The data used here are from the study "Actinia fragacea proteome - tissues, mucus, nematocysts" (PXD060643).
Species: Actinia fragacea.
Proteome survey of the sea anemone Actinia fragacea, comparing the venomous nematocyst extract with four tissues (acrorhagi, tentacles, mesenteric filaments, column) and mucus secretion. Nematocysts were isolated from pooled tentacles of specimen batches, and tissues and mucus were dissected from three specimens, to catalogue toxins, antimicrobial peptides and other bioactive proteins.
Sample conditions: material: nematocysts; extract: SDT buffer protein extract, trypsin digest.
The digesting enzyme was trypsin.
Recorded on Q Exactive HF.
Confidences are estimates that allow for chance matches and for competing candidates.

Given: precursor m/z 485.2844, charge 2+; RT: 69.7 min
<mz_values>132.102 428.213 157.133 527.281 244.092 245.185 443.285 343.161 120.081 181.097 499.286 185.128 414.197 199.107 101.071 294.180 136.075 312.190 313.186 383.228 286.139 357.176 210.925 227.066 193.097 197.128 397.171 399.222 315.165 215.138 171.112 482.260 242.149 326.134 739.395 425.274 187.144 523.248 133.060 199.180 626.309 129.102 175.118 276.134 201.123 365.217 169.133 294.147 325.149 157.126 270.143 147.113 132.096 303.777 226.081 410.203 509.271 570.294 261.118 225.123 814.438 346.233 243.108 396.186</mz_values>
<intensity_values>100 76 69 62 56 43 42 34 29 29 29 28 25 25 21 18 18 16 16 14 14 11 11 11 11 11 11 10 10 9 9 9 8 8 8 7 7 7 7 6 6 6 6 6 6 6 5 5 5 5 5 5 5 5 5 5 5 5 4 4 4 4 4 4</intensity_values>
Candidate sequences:
* AIQDVPTLI - very strong, 99%
PTMs: none; Calculated mass: 968.5542 Da; Error: -0.0 ppm; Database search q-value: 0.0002; Measured neutral mass: 968.554 Da; Order not shown by the fragments: A1-I2
Identified fragments:
101.071: immonium Q
132.102: y1+
157.133: a2+
169.133: int VP-CO
171.112: int PT-CO
181.097: int PT-H2O
185.128: b2+
187.144: int TL-CO
197.128: int VP
199.107: int PT
215.138: int TL
242.149: int IQ
244.092: int QD
245.185: y2+
294.180: int PTL-H2O
312.190: int PTL
313.186: b3+
343.161: int QDV
346.233: y3+
357.176: int IQD
410.203: b4-H2O+
425.274: y4-H2O+
428.213: b4+
443.285: y4+
499.286: a5+
509.271: b5-H2O+
527.281: b5+